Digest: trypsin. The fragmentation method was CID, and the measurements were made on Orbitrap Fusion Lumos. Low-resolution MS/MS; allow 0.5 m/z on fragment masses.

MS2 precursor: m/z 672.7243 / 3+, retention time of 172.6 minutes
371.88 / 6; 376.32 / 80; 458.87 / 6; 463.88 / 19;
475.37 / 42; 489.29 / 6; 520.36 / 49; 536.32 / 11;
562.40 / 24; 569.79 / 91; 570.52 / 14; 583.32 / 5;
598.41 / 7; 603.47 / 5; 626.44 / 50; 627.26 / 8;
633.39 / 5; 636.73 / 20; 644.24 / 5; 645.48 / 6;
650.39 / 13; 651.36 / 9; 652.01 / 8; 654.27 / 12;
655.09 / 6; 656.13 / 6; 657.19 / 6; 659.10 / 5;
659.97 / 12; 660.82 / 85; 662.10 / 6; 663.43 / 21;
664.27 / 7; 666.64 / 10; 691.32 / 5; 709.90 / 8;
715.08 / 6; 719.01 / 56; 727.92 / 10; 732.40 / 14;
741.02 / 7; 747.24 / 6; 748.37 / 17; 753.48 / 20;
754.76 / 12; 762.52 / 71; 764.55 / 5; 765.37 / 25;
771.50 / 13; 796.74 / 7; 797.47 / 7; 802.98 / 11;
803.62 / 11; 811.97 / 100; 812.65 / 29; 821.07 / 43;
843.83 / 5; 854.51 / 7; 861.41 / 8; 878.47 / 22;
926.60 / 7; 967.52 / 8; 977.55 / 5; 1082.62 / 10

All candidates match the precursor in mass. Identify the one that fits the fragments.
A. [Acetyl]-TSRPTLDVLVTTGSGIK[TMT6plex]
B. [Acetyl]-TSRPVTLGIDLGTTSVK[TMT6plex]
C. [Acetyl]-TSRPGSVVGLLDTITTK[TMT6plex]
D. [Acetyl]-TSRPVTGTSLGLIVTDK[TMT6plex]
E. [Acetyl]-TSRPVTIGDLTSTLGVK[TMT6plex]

Answer: B

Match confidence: 0.99
Explained peaks: 811.97 [b16-H2O++]; 376.32 [y1]; 762.52 [b15-H2O++]; 719.01 [b14-H2O++]; 821.07 [b16++]; 475.37 [y2]; 562.40 [y3]; 663.43 [y4]; 771.50 [b15++]; 1082.62 [b10]; 727.92 [b14++]; 967.52 [b9]; 797.47 [b7]; 598.41 [b11++]; 664.27 [y4 13C]; 854.51 [b8]; 645.48 [y4-H2O]; 764.55 [y5]; 583.32 [b5]